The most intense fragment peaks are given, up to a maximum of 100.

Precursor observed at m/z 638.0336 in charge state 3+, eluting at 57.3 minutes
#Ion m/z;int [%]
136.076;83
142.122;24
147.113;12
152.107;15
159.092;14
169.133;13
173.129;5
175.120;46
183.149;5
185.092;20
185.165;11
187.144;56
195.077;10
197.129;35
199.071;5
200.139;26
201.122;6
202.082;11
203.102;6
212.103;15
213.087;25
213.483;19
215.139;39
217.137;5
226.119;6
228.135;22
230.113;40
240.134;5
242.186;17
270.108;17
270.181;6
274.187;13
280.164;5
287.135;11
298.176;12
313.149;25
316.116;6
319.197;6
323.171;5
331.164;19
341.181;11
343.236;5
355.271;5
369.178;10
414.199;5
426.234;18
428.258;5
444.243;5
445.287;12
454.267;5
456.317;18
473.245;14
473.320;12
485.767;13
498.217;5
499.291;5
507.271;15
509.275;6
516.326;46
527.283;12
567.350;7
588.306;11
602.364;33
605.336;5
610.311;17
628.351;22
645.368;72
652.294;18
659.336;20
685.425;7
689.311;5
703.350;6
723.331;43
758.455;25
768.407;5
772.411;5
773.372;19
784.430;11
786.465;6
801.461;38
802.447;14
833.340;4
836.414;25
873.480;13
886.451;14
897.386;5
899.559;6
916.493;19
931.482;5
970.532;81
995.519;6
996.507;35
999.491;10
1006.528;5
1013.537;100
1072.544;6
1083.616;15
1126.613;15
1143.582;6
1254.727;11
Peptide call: LTTQTIKIPDGVEAK[+43.0058]VR
Confidence in the match: probable
Chemical formula: C83H146N24O27; Calculated mass: 1911.0789 Da; Cleavages seen: 12 of 16; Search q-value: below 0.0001; Neutral mass: 1911.079 Da; Order not fixed by the main ion series: L1-T2, T3-Q4, T5-I6, G11-V12
Labelled peaks: 175.12 (y1), 187.14 (a2), 197.13 (b2-H2O), 215.14 (b2), 270.11 (PDG internal), 274.19 (y2), 298.18 (b3-H2O), 313.15 (TTQ-H2O internal), 331.16 (TTQ internal), 343.24 (TIK internal), 355.27 (IKI internal), 369.18 (PDGV internal), 426.23 (b4-H2O), 428.26 (y3-NH3), 444.24 (b4), 445.29 (y3), 454.27 (KIPD internal), 456.32 (TIKI internal), 498.22 (PDGVE internal), 499.29 (y4-NH3), 507.27 (y9^2), 516.33 (y4), 527.28 (b5-H2O), 628.35 (y5-NH3), 645.37 (y5), 784.43 (y7-NH3), 786.47 (b7), 801.46 (y7), 899.56 (b8), 916.49 (y8), 995.52 (y9-H2O), 996.51 (y9-NH3), 1013.54 (y9), 1126.61 (y10), 1254.73 (y11)

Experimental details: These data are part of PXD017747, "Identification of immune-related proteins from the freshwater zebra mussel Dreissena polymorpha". Sample species: Dreissena polymorpha. Digestion enzyme: trypsin. Measured on Q Exactive HF.